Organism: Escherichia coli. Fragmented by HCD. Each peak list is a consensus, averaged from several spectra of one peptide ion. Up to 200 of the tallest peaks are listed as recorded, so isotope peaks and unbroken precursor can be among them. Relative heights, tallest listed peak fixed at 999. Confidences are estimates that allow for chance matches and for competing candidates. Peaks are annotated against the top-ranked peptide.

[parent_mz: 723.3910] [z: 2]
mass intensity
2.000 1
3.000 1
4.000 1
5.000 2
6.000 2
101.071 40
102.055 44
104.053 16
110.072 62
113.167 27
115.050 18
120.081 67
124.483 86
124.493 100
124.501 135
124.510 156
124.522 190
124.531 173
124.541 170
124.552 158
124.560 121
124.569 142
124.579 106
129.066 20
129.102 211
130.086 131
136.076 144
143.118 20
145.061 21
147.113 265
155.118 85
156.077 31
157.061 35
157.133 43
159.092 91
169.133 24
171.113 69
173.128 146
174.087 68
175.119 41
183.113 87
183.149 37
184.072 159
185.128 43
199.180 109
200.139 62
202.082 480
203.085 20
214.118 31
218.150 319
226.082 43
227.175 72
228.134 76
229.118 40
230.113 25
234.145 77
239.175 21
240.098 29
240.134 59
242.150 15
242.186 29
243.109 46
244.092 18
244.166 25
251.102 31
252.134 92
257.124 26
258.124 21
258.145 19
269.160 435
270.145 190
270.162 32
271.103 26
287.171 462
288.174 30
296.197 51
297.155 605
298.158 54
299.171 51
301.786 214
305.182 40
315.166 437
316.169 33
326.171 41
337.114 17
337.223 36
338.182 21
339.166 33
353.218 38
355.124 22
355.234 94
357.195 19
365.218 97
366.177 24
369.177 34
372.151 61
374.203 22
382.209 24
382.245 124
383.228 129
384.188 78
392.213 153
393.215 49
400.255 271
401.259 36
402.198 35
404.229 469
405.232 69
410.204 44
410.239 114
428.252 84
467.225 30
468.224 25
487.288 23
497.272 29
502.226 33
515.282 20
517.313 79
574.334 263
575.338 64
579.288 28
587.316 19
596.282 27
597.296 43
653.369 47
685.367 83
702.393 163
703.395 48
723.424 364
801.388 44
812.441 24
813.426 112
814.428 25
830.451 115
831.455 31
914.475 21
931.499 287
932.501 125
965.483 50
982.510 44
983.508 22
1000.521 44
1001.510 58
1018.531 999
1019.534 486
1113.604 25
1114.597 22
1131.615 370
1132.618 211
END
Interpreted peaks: 147.11 [y1], 218.15 [y2], 404.23 [y3], 517.31 [y4], 574.33 [y5], 702.39 [y6], 830.45 [y7], 931.50 [y8], 1018.53 [y9], 1131.62 [y10], 115.05 [b2], 202.08 [b3], 315.17 [b4], 428.25 [b5], 515.28 [b6], 129.10 [y1-H2O], 130.09 [y1-NH3], 200.14 [y2-H2O], 685.37 [y6-NH3], 813.43 [y7-NH3], 914.48 [y8-NH3], 1000.52 [y9-H2O], 1001.51 [y9-NH3], 1113.60 [y10-H2O], 184.07 [b3-H2O], 297.16 [b4-H2O], 410.24 [b5-H2O], 497.27 [b6-H2O], 174.09 [a3], 287.17 [a4], 400.26 [a5], 487.29 [a6], 143.12 [int(GL-CO)], 145.06 [int(GS)], 171.11 [int(GL)], 199.18 [int(LL-CO)], 227.18 [int(LL)], 230.11 [int(TQ)], 240.13 [int(GSL-H2O)], 257.12 [int(QQ)], 258.12 [int(WA)], 258.15 [int(GSL)], 299.17 [int(QGL)], 357.20 [int(GLW)], 101.07 [immonium Q], 159.09 [immonium W], 203.09 [b3 M+1], 288.17 [a4 M+1], 298.16 [b4-H2O M+1], 316.17 [b4 M+1], 401.26 [a5 M+1], 405.23 [y3 M+1], 575.34 [y5 M+1], 703.40 [y6 M+1], 814.43 [y7-NH3 M+1], 831.46 [y7 M+1], 932.50 [y8 M+1], 1019.53 [y9 M+1], 1114.60 [y10-H2O M+1], 1132.62 [y10 M+1]
Peptide call: GGSLLSTQQGLWAK
Reliability: secure
Modified residues: none; Calculated mass: 1444.7674 Da; Species: Escherichia coli; Order taken from the database: none